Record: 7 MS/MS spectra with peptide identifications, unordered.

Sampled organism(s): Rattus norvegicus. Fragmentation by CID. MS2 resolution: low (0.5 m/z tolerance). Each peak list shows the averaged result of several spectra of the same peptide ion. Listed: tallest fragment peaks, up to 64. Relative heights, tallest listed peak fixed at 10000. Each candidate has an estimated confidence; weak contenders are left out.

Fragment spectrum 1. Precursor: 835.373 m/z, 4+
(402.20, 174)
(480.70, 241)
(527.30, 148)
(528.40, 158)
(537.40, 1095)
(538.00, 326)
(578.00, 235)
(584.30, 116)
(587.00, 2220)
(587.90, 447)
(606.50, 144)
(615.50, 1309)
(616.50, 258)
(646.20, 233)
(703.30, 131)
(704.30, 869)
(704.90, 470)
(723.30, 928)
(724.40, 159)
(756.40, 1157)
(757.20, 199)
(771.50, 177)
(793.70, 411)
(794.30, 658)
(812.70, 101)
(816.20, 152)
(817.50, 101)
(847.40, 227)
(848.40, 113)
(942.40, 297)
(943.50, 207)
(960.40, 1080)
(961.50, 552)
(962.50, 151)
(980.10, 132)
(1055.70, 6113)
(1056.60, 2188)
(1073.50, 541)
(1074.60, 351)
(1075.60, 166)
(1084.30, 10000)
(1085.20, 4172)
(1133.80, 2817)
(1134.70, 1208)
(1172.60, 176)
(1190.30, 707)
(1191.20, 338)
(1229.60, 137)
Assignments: y18++ at 1055.70, y18+++ at 704.30, y19++ +G at 1084.30, y19+++ at 723.30, y20++ +V at 1133.80, y20+++ at 756.40, y21++ +I at 1190.30, y21+++ at 793.70, b5 at 646.20, b8 +GSG at 847.40, b9 +I at 960.40, b10 +I at 1073.50, b10++ at 537.40, b11++ +V at 587.00, b12++ +G at 615.50, b9-H2O at 942.40, b8 13C at 848.40, b9 13C at 961.50, b10 13C at 1074.60
Match: QIC[Carbamidomethyl]PFGSGIIVGPDDSAVDMDEC[Carbamidomethyl]KEPDVC[Carbamidomethyl]K
Match confidence: good

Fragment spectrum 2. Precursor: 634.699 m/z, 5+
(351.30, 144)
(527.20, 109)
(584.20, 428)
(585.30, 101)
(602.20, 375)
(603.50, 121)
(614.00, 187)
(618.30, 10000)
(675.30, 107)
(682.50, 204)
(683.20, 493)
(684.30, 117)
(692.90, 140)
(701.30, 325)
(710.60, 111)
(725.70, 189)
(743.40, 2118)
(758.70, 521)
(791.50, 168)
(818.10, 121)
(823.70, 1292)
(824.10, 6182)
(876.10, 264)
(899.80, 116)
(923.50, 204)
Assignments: y18+++ at 682.50, y22+++ at 824.10, b7 at 602.20, b7-H2O at 584.20, b7-H2O 13C at 585.30
Match: SIMAAAGVPVVEGYHGNDQSDEC[Carbamidomethyl]LKEHAGK
Match confidence: good

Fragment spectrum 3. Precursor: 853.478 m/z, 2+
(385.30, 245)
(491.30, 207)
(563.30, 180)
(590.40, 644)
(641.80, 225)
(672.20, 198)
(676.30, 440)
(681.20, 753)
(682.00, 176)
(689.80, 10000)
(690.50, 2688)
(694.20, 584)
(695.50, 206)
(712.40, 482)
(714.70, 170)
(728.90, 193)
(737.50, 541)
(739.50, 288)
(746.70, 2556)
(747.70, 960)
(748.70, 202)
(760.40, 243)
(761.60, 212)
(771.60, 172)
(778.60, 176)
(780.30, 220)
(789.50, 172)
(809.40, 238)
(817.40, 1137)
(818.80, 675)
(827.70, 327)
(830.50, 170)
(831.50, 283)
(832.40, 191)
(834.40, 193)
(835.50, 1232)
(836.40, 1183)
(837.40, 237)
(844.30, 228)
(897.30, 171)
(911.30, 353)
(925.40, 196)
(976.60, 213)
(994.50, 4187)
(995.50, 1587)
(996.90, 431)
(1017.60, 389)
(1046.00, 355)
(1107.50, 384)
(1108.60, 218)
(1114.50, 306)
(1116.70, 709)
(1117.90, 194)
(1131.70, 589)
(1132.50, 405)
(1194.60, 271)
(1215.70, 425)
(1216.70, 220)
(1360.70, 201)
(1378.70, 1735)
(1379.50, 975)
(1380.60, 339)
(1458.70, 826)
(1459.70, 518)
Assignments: y4 at 491.30, y5 +V at 590.40, y7 +AV at 760.40, y9 +PH at 994.50, y11 +SL at 1194.60, y13 +PS at 1378.70, y13++ at 689.80, y14++ +L at 746.70, b7 at 712.40, b8 +P at 809.40, b10 +HA at 1017.60, b11 +V at 1116.70, b12 +V at 1215.70, b14 +QD at 1458.70, y9-H2O at 976.60, y13-H2O at 1360.70, y9 13C at 995.50, b12 13C at 1216.70, y13 13C at 1379.50, b14 13C at 1459.70
Match: TLLPSSLPHAVVQDTK
Match confidence: firm

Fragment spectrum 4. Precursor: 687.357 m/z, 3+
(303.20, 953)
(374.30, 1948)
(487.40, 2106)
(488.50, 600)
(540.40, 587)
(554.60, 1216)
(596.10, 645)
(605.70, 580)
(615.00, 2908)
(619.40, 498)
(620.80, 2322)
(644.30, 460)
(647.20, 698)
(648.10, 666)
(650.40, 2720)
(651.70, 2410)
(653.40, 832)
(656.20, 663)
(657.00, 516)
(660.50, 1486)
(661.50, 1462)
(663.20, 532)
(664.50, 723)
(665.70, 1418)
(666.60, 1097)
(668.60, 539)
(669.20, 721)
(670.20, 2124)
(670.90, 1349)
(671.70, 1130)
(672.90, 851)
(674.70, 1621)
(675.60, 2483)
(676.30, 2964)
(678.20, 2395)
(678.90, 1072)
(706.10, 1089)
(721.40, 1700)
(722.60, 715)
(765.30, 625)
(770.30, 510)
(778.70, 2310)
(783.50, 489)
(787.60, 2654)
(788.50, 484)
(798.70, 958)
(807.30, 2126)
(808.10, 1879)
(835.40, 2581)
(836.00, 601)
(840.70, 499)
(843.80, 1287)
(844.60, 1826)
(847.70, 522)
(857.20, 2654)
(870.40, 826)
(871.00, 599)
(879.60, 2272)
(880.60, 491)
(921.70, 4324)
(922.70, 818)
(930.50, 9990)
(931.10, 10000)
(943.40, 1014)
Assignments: y2 +QR at 303.20, y3 +A at 374.30, y4 +I at 487.40, y5 +Y at 650.40, y6 +A at 721.40, y12++ at 653.40, y16++ at 857.20, y17++ +F at 930.50, b14++ at 706.10, b15++ +Y at 787.60, b17++ +IA at 879.60, b18++ +Q at 943.40, y17-H2O++ at 921.70, y4 13C at 488.50, y6 13C at 722.60
Match: TVFVGNHPISGTEAYIAQR
Match confidence: firm

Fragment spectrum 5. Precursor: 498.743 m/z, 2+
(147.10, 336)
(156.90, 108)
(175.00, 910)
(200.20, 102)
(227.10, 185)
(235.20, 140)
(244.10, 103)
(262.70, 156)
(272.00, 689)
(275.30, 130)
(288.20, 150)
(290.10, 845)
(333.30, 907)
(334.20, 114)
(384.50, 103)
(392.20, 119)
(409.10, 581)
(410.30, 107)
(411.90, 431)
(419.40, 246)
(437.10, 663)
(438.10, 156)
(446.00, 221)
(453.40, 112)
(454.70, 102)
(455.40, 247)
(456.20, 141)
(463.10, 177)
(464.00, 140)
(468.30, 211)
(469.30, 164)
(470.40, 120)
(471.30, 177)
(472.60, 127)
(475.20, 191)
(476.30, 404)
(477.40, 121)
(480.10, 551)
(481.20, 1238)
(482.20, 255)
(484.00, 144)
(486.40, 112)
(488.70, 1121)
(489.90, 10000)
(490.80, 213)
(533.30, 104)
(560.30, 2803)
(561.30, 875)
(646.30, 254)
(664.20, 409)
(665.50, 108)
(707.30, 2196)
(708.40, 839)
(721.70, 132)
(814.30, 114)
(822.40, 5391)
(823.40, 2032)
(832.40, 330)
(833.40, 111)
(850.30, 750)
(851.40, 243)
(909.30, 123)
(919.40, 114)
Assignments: y2 +WK at 333.30, y5 +GGL at 560.30, y6 +F at 707.30, y7 +D at 822.40, y7++ at 411.90, y8++ +S at 455.40, b2 +SS at 175.00, b3 +D at 290.10, b4 +F at 437.10, b7 +GGL at 664.20, b8 +W at 850.30, b3-H2O at 272.00, b7-H2O at 646.30, b8-H2O at 832.40, a4 at 409.10, parent-H2O++ at 489.90, b4 13C at 438.10, y5 13C at 561.30, y6 13C at 708.40, y7 13C at 823.40, b8-H2O 13C at 833.40, b8 13C at 851.40
Match: SSDFGGLWK
Match confidence: firm

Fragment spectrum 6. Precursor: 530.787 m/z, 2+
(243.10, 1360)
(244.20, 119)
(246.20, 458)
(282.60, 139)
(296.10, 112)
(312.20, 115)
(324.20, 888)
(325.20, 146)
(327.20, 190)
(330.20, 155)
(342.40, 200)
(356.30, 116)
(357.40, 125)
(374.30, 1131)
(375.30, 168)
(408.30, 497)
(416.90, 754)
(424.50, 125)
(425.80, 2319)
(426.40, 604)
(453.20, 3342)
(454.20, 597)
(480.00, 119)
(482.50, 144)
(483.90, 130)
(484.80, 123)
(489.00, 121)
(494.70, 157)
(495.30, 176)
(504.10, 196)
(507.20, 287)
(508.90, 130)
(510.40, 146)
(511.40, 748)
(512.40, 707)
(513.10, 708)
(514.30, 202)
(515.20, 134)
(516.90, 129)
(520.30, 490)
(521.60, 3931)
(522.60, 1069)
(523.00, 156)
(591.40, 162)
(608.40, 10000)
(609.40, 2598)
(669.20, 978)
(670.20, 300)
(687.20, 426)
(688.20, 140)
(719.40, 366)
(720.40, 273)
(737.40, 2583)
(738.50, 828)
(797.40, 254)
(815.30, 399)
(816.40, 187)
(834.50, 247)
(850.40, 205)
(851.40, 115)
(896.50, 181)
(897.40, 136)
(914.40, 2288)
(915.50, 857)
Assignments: y2 +VK at 246.20, y3 +Q at 374.30, y5 +SF at 608.40, y6 +E at 737.40, y7 +L at 850.40, y7++ at 425.80, b3 +Q[Gln->pyro-Glu]VL at 324.20, b4 +E at 453.20, b6 +SF at 687.20, b7 +Q at 815.30, b8 +V at 914.40, y6-H2O at 719.40, b6-H2O at 669.20, b7-H2O at 797.40, parent-H2O++ at 521.60, y3 13C at 375.30, b4 13C at 454.20, y5 13C at 609.40, b6-H2O 13C at 670.20, b6 13C at 688.20, y6 13C at 738.50, b7 13C at 816.40, y7 13C at 851.40, b8 13C at 915.50
Match: Q[Gln->pyro-Glu]VLESFQVK
Match confidence: firm

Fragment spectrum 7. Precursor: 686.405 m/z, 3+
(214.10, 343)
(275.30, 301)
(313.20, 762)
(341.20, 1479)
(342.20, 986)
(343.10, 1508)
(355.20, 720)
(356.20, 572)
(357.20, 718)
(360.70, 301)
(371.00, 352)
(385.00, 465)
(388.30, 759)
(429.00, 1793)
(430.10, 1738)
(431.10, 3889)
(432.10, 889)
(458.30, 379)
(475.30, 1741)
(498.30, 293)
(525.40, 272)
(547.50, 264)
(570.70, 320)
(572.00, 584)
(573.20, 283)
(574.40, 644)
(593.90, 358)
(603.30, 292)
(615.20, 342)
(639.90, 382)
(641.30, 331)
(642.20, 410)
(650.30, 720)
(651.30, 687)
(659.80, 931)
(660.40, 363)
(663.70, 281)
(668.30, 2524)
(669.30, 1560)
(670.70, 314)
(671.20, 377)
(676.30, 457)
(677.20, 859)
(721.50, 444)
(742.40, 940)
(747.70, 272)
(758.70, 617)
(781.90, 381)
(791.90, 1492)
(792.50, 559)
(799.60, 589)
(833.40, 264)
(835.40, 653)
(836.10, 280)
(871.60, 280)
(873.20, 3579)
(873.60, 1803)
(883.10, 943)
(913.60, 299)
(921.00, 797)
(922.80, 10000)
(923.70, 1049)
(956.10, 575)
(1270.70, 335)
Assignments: y3 +GAK at 275.30, y4 +L at 388.30, y5 +S at 475.30, y6 +V at 574.40, y9 +LAI at 871.60, y17++ at 799.60, y18++ +F at 873.20, y19++ +V at 922.80, b2 +NV at 214.10, b3 +V at 313.20, b12++ at 593.90, b15++ +LAI at 742.40, b16++ +V at 791.90, b20++ at 956.10, y5-NH3 at 458.30, b14-H2O++ at 677.20, b18-H2O++ at 883.10
Match: NVVFSPLSISAALAIVSLGAK
Match confidence: firm